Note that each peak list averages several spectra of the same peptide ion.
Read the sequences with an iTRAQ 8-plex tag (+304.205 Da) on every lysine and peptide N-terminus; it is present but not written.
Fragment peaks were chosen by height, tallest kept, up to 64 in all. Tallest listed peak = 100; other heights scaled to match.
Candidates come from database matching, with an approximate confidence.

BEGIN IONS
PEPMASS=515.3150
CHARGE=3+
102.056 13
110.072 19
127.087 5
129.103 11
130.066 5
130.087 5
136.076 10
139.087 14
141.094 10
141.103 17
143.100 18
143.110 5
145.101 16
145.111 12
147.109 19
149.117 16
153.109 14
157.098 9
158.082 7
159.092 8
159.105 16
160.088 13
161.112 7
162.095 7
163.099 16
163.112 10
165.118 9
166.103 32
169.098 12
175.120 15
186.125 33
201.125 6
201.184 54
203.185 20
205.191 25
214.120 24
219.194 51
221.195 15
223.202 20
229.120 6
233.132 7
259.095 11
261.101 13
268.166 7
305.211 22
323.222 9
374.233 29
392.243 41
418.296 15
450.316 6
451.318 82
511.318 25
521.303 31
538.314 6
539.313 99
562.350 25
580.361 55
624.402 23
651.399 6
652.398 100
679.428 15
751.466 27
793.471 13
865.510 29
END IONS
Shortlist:
1) SFLVNVEK - 0.99
Molecular formula: C57[13C]14H118N16[15N]2O19
Monoisotopic mass: 1542.9231 Da
Intensity explained: 51%
Bonds covered: 7 of 7
Protein match: Formate dehydrogenase-O major subunit (fdoG, P32176)
Protein positions: 1008-1015
Order taken from the database: none
Labelled peaks: immonium E at 102.06; internal VN-CO at 186.13; internal VE-CO at 201.13; internal VN at 214.12; internal VE at 229.12; cleaved tag at 305.21; b1 at 392.24; y1 at 451.32; a2 at 511.32; b2-H2O at 521.30; b2 at 539.31; y2-H2O at 562.35; y2 at 580.36; a3 at 624.40; b3 at 652.40; y3 at 679.43; b4 at 751.47; y4 at 793.47; b5 at 865.51

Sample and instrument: The sample material stems from Escherichia coli. Fragmentation = HCD.